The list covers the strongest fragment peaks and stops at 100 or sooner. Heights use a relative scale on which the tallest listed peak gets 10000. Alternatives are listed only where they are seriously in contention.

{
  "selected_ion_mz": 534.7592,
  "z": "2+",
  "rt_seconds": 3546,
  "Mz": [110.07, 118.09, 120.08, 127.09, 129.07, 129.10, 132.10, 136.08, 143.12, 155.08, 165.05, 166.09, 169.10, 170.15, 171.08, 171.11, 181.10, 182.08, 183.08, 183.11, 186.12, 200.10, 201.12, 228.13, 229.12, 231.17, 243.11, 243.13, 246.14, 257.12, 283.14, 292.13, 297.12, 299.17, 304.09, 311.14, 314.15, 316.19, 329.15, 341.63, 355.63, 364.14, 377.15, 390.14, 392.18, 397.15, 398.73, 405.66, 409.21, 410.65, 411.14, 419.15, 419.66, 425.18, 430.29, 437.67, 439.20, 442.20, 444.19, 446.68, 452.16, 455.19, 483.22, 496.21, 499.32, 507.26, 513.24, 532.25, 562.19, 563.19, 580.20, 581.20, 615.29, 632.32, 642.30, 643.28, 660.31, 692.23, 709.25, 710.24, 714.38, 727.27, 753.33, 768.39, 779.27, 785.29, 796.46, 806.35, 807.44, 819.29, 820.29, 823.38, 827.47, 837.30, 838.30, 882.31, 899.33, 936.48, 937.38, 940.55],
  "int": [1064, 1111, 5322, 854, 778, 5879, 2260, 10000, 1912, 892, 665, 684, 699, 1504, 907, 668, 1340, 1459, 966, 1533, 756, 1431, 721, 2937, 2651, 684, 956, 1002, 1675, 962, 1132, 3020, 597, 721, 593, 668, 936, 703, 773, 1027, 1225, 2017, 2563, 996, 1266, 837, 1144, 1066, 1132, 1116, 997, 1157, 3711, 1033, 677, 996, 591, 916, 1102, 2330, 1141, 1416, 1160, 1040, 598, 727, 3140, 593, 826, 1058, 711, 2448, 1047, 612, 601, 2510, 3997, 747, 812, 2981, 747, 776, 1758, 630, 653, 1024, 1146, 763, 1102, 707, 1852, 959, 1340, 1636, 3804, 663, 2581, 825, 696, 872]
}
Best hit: AQQNAFYQV
Match probability: 0.98
Modified residues: none
Elemental formula: C48H69N13O15
Share of listed intensity explained: 32%
Bonds covered: 6 of 8
Protein: Immunoglobulin G-binding protein A (spa, P38507)
Protein positions: 42-50
Protein's organism: Staphylococcus aureus
Stretches of unproven order: A1-Q2, Q3-N4
Labelled peaks: 118.09 [y1], 120.08 [Imm-F], 136.08 [Imm-Y], 183.08 [b2-NH3], 200.10 [b2], 228.13 [y2-H2O], 229.12 [y2-NH3], 246.14 [y2], 311.14 [b3-NH3], 314.15 [int(QNA)], 392.18 [y3-NH3], 409.21 [y3], 425.18 [b4-NH3], 439.20 [int(FYQ)], 442.20 [b4], 496.21 [b5-NH3], 513.24 [b5], 632.32 [a6], 642.30 [b6-H2O], 643.28 [b6-NH3], 660.31 [b6], 806.35 [b7-NH3], 823.38 [b7]

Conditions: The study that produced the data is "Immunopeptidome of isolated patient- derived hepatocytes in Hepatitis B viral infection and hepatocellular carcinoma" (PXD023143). Material from Homo sapiens was analysed. Recorded for this sample: extract: HLA-I bound peptides (immunoprecipitation). There was no protease digestion in this experiment. MS instrument: Orbitrap Fusion Lumos | fragmentation: HCD.